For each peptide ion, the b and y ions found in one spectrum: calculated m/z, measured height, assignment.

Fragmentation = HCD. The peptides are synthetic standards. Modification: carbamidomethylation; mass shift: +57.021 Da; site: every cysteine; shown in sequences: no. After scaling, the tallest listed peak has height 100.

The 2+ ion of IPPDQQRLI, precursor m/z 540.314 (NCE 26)
(211.144,12%) b(2)
(435.246,8%) y(7)++
(474.767,1%) b(8)++
(483.772,100%) y(8)++
(657.404,2%) y(5)
(772.431,1%) y(6)
(869.484,43%) y(7)
(966.537,2%) y(8)

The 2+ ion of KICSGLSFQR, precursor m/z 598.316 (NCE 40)
(175.119,42%) y(1)
(242.186,6%) b(2)
(303.178,6%) y(2)
(402.217,1%) b(3)
(450.246,7%) y(3)
(537.278,14%) y(4)
(650.362,6%) y(5)
(707.383,23%) y(6)
(746.387,1%) b(7)
(794.416,38%) y(7)
(954.446,100%) y(8)
(1067.530,38%) y(9)

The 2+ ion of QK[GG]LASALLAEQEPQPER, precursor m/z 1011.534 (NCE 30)
(175.119,15%) y(1)
(304.162,2%) y(2)
(371.204,22%) b(2)
(401.214,39%) y(3)
(484.288,32%) b(3)
(529.273,2%) y(4)
(555.325,6%) b(4)
(626.326,100%) y(5)
(642.357,4%) b(5)
(713.394,7%) b(6)
(755.368,23%) y(6)
(826.478,8%) b(7)
(883.427,36%) y(7)
(939.562,7%) b(8)
(947.505,3%) y(16)++
(1010.599,4%) b(9)
(1012.469,76%) y(8)
(1083.506,94%) y(9)
(1196.591,74%) y(10)
(1309.675,50%) y(11)
(1380.712,35%) y(12)
(1396.743,3%) b(12)
(1467.744,48%) y(13)
(1538.781,44%) y(14)
(1651.865,36%) y(15)

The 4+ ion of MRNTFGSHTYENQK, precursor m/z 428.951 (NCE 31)
(147.113,25%) y(1)
(195.111,2%) y(3)++
(252.123,11%) b(4)++
(275.171,7%) y(2)
(288.149,25%) b(2)
(355.165,18%) y(9)+++
(389.214,24%) y(3)
(402.192,50%) b(3)
(460.217,42%) y(7)++
(503.239,100%) b(4)
(503.733,8%) y(8)++
(518.257,20%) y(4)
(527.918,7%) y(13)+++
(532.244,88%) y(9)++
(605.778,22%) y(10)++
(681.320,38%) y(5)
(782.368,57%) y(6)
(919.427,2%) y(7)

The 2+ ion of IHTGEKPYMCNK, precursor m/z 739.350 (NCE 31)
(147.113,4%) y(1)
(251.150,100%) b(2)
(261.156,13%) y(2)
(352.198,19%) b(3)
(409.219,2%) b(4)
(421.186,15%) y(3)
(538.262,8%) b(5)
(552.227,9%) y(4)
(609.276,2%) b(10)++
(614.278,15%) y(10)++
(666.357,7%) b(6)
(682.808,48%) y(11)++
(715.290,3%) y(5)
(812.343,48%) y(6)
(926.473,3%) b(8)
(940.438,15%) y(7)
(1057.514,5%) b(9)
(1069.480,4%) y(8)
(1126.502,27%) y(9)
(1217.544,4%) b(10)
(1227.550,68%) y(10)
(1331.587,3%) b(11)

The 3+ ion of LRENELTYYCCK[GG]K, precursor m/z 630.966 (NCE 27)
(147.113,40%) y(1)
(389.251,16%) y(2)
(428.730,31%) b(7)++
(436.691,31%) y(5)++
(513.278,13%) b(4)
(518.223,23%) y(6)++
(549.281,30%) y(3)
(625.289,25%) y(8)++
(642.321,72%) b(5)
(709.312,84%) y(4)
(755.405,49%) b(6)
(856.452,73%) b(7)
(872.375,100%) y(5)
(889.403,30%) y(12)++
(1019.516,50%) b(8)
(1035.439,55%) y(6)
(1136.486,40%) y(7)

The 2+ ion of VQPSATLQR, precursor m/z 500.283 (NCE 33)
(175.119,10%) y(1)
(228.134,14%) b(2)
(303.178,2%) y(2)
(386.719,18%) y(7)++
(416.262,2%) y(3)
(517.309,4%) y(4)
(588.346,8%) y(5)
(675.378,14%) y(6)
(772.431,100%) y(7)

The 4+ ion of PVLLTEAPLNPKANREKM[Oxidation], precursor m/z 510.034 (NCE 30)
(166.053,7%) y(1)
(197.128,35%) b(2)
(294.148,2%) y(2)
(310.213,33%) b(3)
(330.511,3%) y(8)+++
(368.526,1%) y(9)+++
(382.690,1%) y(6)++
(423.297,14%) b(4)
(438.571,55%) y(11)+++
(446.737,4%) y(7)++
(462.250,11%) y(12)+++
(495.263,28%) y(8)++
(524.344,9%) b(5)
(538.947,3%) y(14)+++
(552.285,26%) y(9)++
(576.642,2%) y(15)+++
(608.827,15%) y(10)++
(653.387,18%) b(6)
(657.353,100%) y(11)++
(692.872,34%) y(12)++
(724.424,8%) b(7)
(757.393,14%) y(13)++
(764.372,5%) y(6)
(807.917,24%) y(14)++
(864.459,4%) y(15)++
(892.467,1%) y(7)
(989.520,8%) y(8)

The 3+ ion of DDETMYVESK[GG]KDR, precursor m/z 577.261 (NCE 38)
(175.119,30%) y(1)
(231.061,54%) b(2)
(290.146,10%) y(2)
(360.104,11%) b(3)
(374.209,12%) y(5)++
(418.241,15%) y(3)
(438.730,16%) y(6)++
(461.151,4%) b(4)
(488.265,27%) y(7)++
(569.796,38%) y(8)++
(635.316,17%) y(9)++
(660.379,12%) y(4)
(685.840,9%) y(10)++
(747.411,56%) y(5)
(876.453,100%) y(6)
(975.522,68%) y(7)
(1138.585,47%) y(8)
(1269.626,6%) y(9)